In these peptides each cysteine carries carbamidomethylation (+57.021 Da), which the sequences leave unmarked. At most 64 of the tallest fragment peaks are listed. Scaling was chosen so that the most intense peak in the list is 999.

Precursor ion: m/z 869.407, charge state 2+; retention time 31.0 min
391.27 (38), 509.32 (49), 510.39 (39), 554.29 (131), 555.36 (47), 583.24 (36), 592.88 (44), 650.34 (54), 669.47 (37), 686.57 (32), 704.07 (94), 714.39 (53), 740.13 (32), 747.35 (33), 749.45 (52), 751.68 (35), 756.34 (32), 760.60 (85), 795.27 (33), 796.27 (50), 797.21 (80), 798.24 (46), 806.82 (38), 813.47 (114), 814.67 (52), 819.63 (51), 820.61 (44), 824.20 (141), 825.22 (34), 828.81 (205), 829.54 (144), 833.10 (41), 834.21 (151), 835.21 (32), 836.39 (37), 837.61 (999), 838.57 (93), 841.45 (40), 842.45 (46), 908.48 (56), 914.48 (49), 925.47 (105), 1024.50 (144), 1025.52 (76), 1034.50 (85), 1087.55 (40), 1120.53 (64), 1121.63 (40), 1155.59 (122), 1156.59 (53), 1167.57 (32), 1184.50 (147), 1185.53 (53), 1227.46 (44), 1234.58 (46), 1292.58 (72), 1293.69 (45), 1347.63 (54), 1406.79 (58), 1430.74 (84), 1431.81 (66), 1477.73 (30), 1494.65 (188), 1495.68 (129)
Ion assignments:
391.27 y3
554.29 y4
669.47 y5
797.21 y6
925.47 y7
1024.50 y8
1155.59 y9
1292.58 y10
1406.79 y11
704.07 y11 2+
760.60 y12 2+
583.24 b5
714.39 b6
813.47 b7
1184.50 b10
1347.63 b11
1494.65 b12
908.48 y7-NH3
795.27 b7-H2O
1167.57 b10-NH3
798.24 y6 13C
814.67 b7 13C
1025.52 y8 13C
1185.53 b10 13C
1293.69 y10 13C
1495.68 b12 13C
Suggested sequence: M[+15.9949]ALNHMVQQDYFPK (99%)
Modified residues: oxidation on M1 | Bonds covered: 11 of 13 | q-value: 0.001 | Source protein: Ran GTPase-activating protein 1 (RANGAP1, P46060) | Position in protein: 540-553 | Organism: Homo sapiens | Neutral mass: 1736.799 Da | Termini: one end was not made by the enzyme | Residues whose order the peaks leave open: M1-A2, P13-K14

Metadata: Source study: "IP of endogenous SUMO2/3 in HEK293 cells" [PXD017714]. Origin (species): Homo sapiens. Conditions of this sample: strain: HEK293 Flp-In T-REx; material: cells; genotype: tetracycline-inducible BirA*-glucocorticoid receptor (wild type GR); treatment: vehicle (ethanol); time: 2 h; temperature: 37 °C (no heat shock); extract: SUMO2/3 immunoprecipitation. Protease used: trypsin. The instrument in this experiment was LTQ Orbitrap Elite; ions were fragmented by CID. Fragment masses are of low resolution, good to about 0.5 m/z.